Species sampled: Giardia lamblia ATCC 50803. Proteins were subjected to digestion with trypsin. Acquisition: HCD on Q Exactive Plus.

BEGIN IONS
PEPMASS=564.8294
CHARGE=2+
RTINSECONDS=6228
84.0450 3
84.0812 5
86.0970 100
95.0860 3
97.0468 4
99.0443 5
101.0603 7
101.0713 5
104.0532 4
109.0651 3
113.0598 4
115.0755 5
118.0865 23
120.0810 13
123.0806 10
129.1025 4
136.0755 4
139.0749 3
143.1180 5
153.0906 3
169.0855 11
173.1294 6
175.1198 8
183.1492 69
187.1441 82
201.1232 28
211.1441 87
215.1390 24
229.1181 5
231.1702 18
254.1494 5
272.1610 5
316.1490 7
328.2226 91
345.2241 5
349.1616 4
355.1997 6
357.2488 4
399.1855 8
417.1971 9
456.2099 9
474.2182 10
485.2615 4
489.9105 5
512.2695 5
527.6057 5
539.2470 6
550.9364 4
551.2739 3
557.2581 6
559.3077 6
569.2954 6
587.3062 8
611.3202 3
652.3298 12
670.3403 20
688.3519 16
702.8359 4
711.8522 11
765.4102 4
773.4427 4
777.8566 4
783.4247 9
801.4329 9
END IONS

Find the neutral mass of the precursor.
By the relation M = (m/z − 1.00728) × 2, M is 1127.644 Da.

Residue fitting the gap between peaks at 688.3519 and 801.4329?
Gap 113.0810: leucine or isoleucine (L/I), residue mass 113.0841.

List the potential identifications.
1. TISDLTGIPLV: 98%

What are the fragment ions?
118.0865 is y(1); 231.1702 is y(2); 328.2226 is y(3); 215.1390 is b(2); 417.1971 is b(4); 688.3519 is b(7); 801.4329 is b(8); 399.1855 is b(4)-H2O; 512.2695 is b(5)-H2O; 670.3403 is b(7)-H2O; 783.4247 is b(8)-H2O; 187.1441 is a(2); 773.4427 is a(8); 173.1294 is internal IS-CO; 183.1492 is internal IP-CO; 201.1232 is internal IS; 211.1441 is internal IP; 229.1181 is internal DL; 254.1494 is internal LTG-H2O; 272.1610 is internal LTG; 316.1490 is internal ISD; 86.0970 is immonium L/I

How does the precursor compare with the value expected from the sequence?
Computed m/z 564.8292, giving +0.4 ppm error.

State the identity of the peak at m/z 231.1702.
The signal at m/z 231.1702 is annotated y(2): the last 2 residues (LV), charge 1+.

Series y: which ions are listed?
y1, y2 and y3.